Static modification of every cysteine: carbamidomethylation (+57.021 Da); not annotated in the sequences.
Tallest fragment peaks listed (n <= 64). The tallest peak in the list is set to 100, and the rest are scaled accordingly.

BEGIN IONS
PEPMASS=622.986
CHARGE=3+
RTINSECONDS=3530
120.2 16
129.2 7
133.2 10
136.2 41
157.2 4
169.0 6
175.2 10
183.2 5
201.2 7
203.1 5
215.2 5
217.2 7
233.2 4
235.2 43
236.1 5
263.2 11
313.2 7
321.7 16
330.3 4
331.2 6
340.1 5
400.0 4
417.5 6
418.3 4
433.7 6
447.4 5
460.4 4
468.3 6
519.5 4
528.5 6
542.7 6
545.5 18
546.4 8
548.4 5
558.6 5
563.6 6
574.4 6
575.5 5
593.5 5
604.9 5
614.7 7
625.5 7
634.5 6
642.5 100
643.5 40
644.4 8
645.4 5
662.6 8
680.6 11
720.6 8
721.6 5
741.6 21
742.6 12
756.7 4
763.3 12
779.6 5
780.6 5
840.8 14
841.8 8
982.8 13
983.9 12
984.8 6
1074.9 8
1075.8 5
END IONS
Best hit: SDQSYVISFVVPNQQR (confident)
Explained intensity: 52%
Bond coverage: 8 of 15
From protein: long-chain-fatty-acid--CoA ligase (ACSL4, A0A0B8RW50)
Position in protein: 566-581
Precursor neutral mass: 1865.936 Da
Peaks accounted for: 545.5 = y4; 642.5 = y5; 321.7 = y5²⁺; 741.6 = y6; 840.8 = y7; 1074.9 = y9; 203.1 = b2; 331.2 = b3; 680.6 = b6; 625.5 = y5-NH3; 175.2 = y1 or a2; 120.2 = imm(F); 136.2 = imm(Y); 546.4 = y4 M+1; 643.5 = y5 M+1; 742.6 = y6 M+1; 841.8 = y7 M+1; 1075.8 = y9 M+1

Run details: The material is from Sus scrofa domesticus. Proteomics of seminal plasma extracellular vesicles from boars with extremely high or low sperm motility, to find protein biomarkers related to sperm motility. Twelve boars were studied, six per motility group. The sample: strain: Yorkshire; material: seminal plasma extracellular vesicles; extract: ultracentrifugation-isolated vesicles, urea lysis, FASP trypsin digest. The proteins were cleaved with trypsin. Fragmentation: HCD; instrument: Orbitrap Fusion. Expect fragment mass errors of up to 0.5 m/z.